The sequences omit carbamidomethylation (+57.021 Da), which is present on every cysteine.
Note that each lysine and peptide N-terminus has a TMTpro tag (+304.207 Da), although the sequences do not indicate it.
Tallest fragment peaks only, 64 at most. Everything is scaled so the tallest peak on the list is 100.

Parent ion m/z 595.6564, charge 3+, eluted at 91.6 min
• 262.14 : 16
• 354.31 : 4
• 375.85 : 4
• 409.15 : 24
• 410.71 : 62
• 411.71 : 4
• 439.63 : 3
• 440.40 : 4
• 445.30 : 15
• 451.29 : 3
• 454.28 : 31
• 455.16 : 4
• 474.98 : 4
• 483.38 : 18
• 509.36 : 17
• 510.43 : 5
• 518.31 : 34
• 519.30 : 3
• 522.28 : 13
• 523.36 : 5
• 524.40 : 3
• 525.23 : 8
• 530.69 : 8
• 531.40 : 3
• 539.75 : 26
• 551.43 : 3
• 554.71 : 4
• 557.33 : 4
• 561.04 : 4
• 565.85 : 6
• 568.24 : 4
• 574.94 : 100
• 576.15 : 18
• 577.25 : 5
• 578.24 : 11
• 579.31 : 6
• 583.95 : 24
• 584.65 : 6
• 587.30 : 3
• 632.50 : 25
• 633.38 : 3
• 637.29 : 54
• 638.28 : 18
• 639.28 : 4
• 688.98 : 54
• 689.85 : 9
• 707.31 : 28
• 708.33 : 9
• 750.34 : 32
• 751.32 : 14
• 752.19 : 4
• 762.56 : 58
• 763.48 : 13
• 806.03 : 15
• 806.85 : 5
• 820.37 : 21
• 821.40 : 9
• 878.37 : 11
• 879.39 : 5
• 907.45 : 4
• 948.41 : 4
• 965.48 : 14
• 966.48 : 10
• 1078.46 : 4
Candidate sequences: {"AAEMLSQLDLFSR": "99%"}
Formula: C72[13C]7H130N18[15N]2O24S; Calculated monoisotopic mass: 1783.9463 Da; Precursor error: +0.6 ppm; Bonds covered: 9 of 12; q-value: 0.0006; Species: Homo sapiens
Ions assigned:
y2+ 262.14
y6++ 375.85
y3+ 409.15
b5++ 410.71
y7++ 439.63
b6-H2O++ 445.30
b6++ 454.28
y8++ 483.38
b7-H2O++ 509.36
b7++ 518.31
y4+ 522.28
y4+ isotope 523.36
y9++ 539.75
b8-H2O++ 565.85
b8++ 574.94
b9++ 632.50
y5+ 637.29
y5+ isotope 638.28
b10++ 688.98
b4+ 707.31
b4+ isotope 708.33
y6+ 750.34
y6+ isotope 751.32
b11++ 762.56
b12++ 806.03
b5+ 820.37
b5+ isotope 821.40
y7+ 878.37
y7+ isotope 879.39
b6+ 907.45
y8-NH3+ 948.41
y8+ 965.48
y8+ isotope 966.48
y9+ 1078.46

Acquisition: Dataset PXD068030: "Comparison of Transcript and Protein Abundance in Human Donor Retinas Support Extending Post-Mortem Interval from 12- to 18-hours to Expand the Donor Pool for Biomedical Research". Organism: Homo sapiens. Conditions of this sample: material: retina (macular punch inferior to fovea); mixed in multiplex: post-mortem interval 12 h and 18 h, 7 donors; fraction: high pH fraction 31% acetonitrile. The protein sample was treated with trypsin for digestion. Mass spectrometer Orbitrap Eclipse, fragmentation CID. Low-resolution MS/MS; allow 0.5 m/z on fragment masses.